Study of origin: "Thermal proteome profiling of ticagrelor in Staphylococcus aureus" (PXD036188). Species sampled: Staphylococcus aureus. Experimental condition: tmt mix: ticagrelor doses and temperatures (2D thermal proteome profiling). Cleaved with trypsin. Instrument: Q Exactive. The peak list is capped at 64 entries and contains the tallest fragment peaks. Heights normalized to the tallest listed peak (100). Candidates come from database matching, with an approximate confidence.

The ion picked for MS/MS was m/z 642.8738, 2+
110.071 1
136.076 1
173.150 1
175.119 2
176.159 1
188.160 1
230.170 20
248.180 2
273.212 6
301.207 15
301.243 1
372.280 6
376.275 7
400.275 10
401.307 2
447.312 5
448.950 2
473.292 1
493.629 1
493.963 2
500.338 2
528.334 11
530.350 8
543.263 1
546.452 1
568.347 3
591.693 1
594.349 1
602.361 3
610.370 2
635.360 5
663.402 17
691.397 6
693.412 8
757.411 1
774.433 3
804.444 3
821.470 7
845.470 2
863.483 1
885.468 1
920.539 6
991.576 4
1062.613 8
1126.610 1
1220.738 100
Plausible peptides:
1) (tmt)-AVQYM(ox)AK(tmt)	0.99
Theoretical neutral mass: 1283.7313 Da
Precursor mass error: +1.3 ppm
Matched intensity: 48%
Bond coverage: 6 of 6
Measured neutral mass: 1283.733 Da
Ion assignments: {"230.170": "tag ion", "663.402": "a4", "301.207": "b1", "528.334": "b3", "400.275": "b2", "693.412": "y4-CH4SO", "530.350": "y3-CH4SO", "821.470": "y5-CH4SO", "376.275": "y1", "920.539": "y6-CH4SO", "691.397": "b4", "372.280": "a2", "273.212": "a1", "447.312": "y2", "774.433": "b5-CH4SO", "845.470": "b6-CH4SO", "500.338": "a3", "757.411": "y4", "594.349": "y3", "136.076": "Imm-Y", "885.468": "y5"}